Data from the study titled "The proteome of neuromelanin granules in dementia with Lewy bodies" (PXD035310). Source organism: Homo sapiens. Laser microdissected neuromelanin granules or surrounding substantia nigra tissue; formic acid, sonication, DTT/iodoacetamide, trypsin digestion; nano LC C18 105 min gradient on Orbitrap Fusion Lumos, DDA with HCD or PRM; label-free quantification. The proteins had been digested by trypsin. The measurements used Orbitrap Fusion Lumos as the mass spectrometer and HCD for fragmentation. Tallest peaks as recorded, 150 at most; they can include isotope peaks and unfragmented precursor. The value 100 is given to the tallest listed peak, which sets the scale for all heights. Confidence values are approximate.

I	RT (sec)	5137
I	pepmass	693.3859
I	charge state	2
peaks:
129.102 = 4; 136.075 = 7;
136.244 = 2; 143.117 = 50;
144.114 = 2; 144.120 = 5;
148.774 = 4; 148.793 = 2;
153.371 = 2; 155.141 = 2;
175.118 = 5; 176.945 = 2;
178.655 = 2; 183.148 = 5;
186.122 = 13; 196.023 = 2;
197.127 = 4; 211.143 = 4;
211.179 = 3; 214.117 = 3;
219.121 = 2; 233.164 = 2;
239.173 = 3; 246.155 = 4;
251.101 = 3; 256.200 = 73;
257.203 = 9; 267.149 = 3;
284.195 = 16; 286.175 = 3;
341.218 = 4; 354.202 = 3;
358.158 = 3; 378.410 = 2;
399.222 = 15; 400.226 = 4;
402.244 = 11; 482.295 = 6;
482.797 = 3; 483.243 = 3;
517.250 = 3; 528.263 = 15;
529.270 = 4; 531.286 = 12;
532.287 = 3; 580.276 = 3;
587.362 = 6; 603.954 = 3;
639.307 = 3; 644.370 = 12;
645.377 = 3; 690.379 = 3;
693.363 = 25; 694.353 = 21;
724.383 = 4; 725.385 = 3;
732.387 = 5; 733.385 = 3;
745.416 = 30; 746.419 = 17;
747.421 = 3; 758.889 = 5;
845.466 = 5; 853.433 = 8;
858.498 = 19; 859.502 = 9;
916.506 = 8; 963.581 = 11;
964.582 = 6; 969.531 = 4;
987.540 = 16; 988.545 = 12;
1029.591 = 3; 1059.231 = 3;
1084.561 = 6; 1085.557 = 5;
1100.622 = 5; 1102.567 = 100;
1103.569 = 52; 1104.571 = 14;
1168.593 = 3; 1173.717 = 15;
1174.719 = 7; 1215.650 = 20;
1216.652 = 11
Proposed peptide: [+57.0215]-LLDELTLEGVAR
Match confidence: likely
Matched peaks: 175.118 (y1); 246.155 (y2); 402.244 (y4); 531.286 (y5); 644.370 (y6); 745.416 (y7); 858.498 (y8); 987.540 (y9); 1102.567 (y10); 1215.650 (y11); 284.195 (b2); 399.222 (b3); 528.263 (b4); 969.531 (y9-H2O); 1084.561 (y10-H2O); 724.383 (b6-H2O); 143.117 (a1); 256.200 (a2); 358.158 (internal-LDE); 144.120 (a1 isotope); 257.203 (a2 isotope); 400.226 (b3 isotope); 529.270 (b4 isotope); 532.287 (y5 isotope); 645.377 (y6 isotope); 725.385 (b6-H2O isotope); 746.419 (y7 isotope); 747.421 (y7 2nd isotope); 859.502 (y8 isotope); 988.545 (y9 isotope); 1085.557 (y10-H2O isotope); 1103.569 (y10 isotope); 1104.571 (y10 2nd isotope); 1216.652 (y11 isotope)